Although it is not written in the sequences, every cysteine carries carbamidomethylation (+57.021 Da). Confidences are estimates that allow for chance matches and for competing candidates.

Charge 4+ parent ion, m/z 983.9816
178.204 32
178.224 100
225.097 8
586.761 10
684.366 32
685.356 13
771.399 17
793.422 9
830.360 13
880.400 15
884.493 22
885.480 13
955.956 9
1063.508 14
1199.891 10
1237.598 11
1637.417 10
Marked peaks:
| m/z | ion |
|---|---|
| 684.366 | y(6) |
| 771.399 | y(7) |
| 830.360 | b(15)^2 |
| 225.097 | b(2) |
Top candidate: SHNASLHPTPEQCEAVSK(gg)FIGECK(gg)ILSPPDISR
Probability correct: 35%
Measured neutral mass: 3931.897 Da

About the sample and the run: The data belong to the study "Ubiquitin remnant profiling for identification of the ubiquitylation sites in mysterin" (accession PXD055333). Sample from Homo sapiens. Experimental condition: strain: HEK293T; material: cells; genotype: mysterin ATPase mutant (K2426A/K2775A) overexpression; extract: K-ε-GG ubiquitin remnant peptide enrichment. The sample was digested using trypsin. The peptide ions were fragmented by HCD; the mass spectrometer was Orbitrap Fusion Lumos.